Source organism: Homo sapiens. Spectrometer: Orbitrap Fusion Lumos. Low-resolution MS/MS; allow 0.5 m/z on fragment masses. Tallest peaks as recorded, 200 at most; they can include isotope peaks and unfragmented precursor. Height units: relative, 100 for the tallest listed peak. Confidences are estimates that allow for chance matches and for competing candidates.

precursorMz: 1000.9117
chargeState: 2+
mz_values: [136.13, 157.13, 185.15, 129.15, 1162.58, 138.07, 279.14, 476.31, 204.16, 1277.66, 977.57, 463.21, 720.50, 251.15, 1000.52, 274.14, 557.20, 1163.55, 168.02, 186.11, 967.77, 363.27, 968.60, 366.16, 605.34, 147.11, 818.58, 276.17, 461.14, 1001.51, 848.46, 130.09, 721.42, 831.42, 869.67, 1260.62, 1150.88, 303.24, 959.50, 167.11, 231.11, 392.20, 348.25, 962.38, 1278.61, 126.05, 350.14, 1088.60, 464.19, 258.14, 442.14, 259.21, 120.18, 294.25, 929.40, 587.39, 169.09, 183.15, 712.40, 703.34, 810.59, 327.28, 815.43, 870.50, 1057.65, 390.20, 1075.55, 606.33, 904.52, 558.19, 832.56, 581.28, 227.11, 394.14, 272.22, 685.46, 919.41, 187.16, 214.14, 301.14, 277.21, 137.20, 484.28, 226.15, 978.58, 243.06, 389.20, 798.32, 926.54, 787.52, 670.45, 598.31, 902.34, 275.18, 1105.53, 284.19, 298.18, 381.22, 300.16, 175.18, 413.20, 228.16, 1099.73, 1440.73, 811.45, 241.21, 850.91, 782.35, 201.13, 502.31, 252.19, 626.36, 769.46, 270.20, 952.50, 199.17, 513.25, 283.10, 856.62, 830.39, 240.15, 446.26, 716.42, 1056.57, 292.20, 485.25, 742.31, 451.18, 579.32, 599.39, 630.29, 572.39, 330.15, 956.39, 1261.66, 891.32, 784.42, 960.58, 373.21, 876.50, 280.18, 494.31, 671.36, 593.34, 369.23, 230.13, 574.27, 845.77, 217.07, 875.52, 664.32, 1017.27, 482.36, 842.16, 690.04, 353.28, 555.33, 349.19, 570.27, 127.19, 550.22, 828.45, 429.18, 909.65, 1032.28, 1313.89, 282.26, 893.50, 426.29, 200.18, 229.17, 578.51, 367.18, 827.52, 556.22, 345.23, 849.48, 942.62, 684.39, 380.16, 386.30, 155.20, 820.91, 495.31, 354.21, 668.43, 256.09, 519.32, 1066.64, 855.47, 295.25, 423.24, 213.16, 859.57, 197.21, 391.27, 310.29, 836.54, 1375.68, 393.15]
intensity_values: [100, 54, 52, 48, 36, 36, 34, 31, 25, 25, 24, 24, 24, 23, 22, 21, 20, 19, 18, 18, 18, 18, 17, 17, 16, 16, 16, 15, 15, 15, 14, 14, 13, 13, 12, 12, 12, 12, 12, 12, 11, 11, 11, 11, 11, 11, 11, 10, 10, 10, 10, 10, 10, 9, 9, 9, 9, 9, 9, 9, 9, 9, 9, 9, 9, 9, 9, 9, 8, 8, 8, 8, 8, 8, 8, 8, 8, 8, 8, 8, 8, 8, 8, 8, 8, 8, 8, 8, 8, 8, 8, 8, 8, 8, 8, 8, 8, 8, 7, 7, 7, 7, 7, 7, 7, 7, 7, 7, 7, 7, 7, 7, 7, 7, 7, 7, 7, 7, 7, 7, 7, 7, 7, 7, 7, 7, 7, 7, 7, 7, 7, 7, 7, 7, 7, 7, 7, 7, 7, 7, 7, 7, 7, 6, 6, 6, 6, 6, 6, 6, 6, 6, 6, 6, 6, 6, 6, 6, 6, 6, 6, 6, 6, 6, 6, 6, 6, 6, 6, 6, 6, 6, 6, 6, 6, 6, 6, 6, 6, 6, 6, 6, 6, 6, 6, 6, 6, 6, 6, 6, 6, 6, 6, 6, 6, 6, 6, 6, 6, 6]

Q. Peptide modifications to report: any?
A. Yes. Modification list: phosphorylation on S14.

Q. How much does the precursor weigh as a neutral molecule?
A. 1999.809 Da [(m/z − 1.00728) × 2].

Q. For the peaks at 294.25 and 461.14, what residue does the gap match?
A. With a residue mass of 167.00, serine (S) with phosphorylation matches the gap of 166.89.

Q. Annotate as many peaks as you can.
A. 147.11 is y1, 294.25 is y2, 461.14 is y3, 574.27 is y4, 703.34 is y5, 1075.55 is y8, 1260.62 is y10, 185.15 is b2, 348.25 is b3, 463.21 is b4, 626.36 is b5, 798.32 is b7, 926.54 is b8, 129.15 is y1-H2O, 276.17 is y2-H2O, 363.27 is y3-H3PO4, 476.31 is y4-H3PO4, 557.20 is y4-NH3, 605.34 is y5-H3PO4, 720.50 is y6-H3PO4, 848.46 is y7-H3PO4, 929.40 is y7-NH3, 977.57 is y8-H3PO4, 1105.53 is y9-H3PO4, 1162.58 is y10-H3PO4, 1277.66 is y11-H3PO4, 1440.73 is y12-H3PO4, 167.11 is b2-H2O, 330.15 is b3-H2O, 157.13 is a2, 598.31 is a5, 120.18 is F immonium, 136.13 is Y immonium, 464.19 is b4 M+1, 558.19 is y4-NH3 M+1, 606.33 is y5-H3PO4 M+1, 721.42 is y6-H3PO4 M+1, 849.48 is y7-H3PO4 M+1, 978.58 is y8-H3PO4 M+1, 1163.55 is y10-H3PO4 M+1, 1261.66 is y10 M+1, 1278.61 is y11-H3PO4 M+1

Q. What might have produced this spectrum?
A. {"ALYDYDGQEQDELS(+79.97)FK": "very strong, 99%"}